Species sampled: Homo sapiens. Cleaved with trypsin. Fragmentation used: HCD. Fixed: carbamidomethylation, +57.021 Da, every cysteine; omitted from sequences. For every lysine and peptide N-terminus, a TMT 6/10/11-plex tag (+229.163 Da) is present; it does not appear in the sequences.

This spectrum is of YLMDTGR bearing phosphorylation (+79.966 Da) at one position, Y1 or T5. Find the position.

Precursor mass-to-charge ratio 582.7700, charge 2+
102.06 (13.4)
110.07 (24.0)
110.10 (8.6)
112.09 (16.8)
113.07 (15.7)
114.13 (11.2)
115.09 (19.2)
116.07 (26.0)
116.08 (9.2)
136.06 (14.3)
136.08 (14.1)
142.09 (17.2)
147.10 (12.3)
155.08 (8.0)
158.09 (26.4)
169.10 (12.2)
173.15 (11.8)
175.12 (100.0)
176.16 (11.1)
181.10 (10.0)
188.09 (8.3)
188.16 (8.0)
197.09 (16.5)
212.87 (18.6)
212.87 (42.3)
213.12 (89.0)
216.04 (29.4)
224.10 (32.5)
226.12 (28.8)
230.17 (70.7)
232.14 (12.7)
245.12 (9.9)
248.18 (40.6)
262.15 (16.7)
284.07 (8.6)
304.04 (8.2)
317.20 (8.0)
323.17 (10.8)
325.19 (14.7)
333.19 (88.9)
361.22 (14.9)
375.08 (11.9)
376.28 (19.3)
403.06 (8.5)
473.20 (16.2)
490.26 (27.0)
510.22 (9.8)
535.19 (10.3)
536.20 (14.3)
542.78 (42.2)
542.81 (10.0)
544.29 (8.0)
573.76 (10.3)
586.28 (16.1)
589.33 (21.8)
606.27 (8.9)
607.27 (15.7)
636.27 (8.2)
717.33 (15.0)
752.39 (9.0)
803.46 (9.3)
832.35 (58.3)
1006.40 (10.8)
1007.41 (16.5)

For y3 at 333.19, b1 at 473.20 and b4 at 832.35, Y1 gives a match and placement on T5 gives none. The modification is located at Y1, i.e. Y(ph)LMDTGR.

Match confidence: very strong
Fragment assignments: y1 (175.12), y2 (232.14), y3 (333.19), b1 (473.20), b2 (586.28), b3 (717.33), b4 (832.35), y1-NH3 (158.09), precursor-H2O++ (573.76), Imm-R-NH3 (112.09), Imm-Y (136.08), Imm-Y(ph) (216.04), cleaved tag (230.17)